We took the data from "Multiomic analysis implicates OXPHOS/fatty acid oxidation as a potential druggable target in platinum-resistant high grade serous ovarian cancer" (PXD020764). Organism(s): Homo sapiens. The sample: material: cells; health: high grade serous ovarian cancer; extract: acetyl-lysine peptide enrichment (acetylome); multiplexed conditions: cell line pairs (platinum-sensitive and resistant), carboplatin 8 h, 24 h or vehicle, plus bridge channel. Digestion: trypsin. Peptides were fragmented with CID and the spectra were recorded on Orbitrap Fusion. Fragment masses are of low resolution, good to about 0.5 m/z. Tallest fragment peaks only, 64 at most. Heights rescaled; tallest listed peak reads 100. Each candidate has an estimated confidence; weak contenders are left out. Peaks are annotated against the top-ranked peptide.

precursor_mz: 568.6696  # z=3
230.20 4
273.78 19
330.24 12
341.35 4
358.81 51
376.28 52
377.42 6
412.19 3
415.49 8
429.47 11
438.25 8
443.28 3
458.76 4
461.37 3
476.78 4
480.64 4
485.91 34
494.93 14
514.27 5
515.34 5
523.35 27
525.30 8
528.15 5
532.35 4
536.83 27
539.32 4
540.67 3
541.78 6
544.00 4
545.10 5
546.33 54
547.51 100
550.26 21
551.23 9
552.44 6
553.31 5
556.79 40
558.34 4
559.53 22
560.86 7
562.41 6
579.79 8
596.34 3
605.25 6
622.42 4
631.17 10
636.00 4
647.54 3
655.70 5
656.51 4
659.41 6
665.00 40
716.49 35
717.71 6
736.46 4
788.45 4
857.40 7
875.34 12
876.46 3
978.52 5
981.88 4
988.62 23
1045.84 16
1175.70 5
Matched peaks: 546.33: y2, 376.28: y1, 358.81: y4++, 665.00: b10++, 716.49: y4, 485.91: b7-H2O++, 523.35: b8++, 988.62: b7, 559.53: b3, 273.78: y2++, 494.93: b7++, 875.34: b6, 330.24: y3++, 429.47: b6-H2O++, 415.49: y5++, 438.25: b6++, 579.79: b9++, 857.40: b6-H2O, 377.42: y1 isotope, 659.41: y3, 788.45: b5, 876.46: b6 isotope
Sequence: (+229.16)-TDLDNSIGIK(+42.01)K(+229.16), 99%
Modified residues: a TMT 6/10/11-plex tag on the N-terminus, acetylation on K10 and a TMT 6/10/11-plex tag on K11
Chemical formula: C69[13C]8H132N16[15N]2O24
Share of listed intensity explained: 54%
Cleavages seen: 7 of 10
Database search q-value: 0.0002
Species: Homo sapiens
Measured neutral mass: 1702.987 Da
Residues whose order the peaks leave open: T1-L3, D4-N5